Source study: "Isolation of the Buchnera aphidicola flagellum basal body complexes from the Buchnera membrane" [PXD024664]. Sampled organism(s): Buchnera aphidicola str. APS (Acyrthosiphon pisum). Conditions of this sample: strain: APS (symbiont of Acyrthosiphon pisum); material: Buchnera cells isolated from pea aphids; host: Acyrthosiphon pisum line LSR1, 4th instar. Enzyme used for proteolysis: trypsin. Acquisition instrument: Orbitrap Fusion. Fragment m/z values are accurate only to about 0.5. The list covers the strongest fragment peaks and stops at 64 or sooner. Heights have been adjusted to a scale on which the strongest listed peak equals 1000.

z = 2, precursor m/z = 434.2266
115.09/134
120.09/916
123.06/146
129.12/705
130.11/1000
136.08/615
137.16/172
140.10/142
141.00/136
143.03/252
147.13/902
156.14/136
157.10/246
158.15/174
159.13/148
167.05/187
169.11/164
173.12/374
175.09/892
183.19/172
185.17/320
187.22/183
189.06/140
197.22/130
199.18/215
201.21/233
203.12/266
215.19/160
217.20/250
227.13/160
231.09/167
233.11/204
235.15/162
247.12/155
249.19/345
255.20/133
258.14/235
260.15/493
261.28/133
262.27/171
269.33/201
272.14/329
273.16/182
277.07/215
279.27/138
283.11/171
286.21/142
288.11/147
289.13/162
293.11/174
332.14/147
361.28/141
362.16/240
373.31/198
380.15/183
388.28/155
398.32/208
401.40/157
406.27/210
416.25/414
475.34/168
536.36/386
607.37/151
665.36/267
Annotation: y1 at 147.13, y2 at 260.15, y3 at 373.31, y4 at 536.36, y5 at 665.36, b2 at 203.12, b3 at 332.14, y1-H2O at 129.12, y1-NH3 at 130.11, b2-H2O at 185.17, a2 at 175.09, immonium Y at 136.08
Shortlist:
  DSEYLIK, good, 95%
Chemical formula: C39H62N8O14
Explained intensity: 37%
Source protein: Carbamoyl phosphate synthase large chain (carB, P57244)
Protein positions: 417-423
Observed mass: 866.439 Da
Residues whose order the peaks leave open: D1-S2